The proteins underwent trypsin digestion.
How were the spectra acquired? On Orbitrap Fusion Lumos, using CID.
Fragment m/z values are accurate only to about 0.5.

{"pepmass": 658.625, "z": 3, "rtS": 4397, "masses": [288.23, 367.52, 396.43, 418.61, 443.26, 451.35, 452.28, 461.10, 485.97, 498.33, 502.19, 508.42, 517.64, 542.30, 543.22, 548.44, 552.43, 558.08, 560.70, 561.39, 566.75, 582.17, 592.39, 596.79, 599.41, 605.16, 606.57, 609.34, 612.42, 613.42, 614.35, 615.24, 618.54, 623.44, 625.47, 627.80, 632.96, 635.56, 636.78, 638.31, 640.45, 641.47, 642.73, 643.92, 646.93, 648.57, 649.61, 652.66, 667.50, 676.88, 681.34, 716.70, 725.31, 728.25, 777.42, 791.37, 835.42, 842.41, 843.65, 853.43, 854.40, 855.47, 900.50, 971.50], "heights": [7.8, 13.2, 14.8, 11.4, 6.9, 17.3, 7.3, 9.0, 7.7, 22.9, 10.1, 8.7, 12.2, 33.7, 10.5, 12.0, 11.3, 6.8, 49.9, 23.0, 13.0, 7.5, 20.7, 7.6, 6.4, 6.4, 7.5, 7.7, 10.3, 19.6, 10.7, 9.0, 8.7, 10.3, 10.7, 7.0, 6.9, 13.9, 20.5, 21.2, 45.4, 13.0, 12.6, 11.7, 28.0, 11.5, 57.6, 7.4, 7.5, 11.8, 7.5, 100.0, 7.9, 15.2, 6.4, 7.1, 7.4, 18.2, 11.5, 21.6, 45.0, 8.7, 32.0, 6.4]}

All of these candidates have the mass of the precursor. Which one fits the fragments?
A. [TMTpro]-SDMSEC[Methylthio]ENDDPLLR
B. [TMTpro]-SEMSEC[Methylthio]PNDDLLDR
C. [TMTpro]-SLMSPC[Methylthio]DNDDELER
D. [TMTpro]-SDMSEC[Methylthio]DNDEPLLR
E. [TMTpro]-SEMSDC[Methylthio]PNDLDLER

A, i.e. [TMTpro]-SDMSEC[Methylthio]ENDDPLLR. The matched b and y ions number 13 for A, 3 for B, 2 for C, 11 for D and 7 for E.

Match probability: 0.99
Annotation: y2 288.23, y4 498.33, y9++ 560.70, b7++ 566.75, y5 613.42, y10++ 625.47, b3 638.31, precursor-H2O+++ 652.66, b9++ 681.34, b4 725.31, y6 728.25, y7 842.41, b5 854.40, b5 13C 855.47, b13++ 900.50, y8 971.50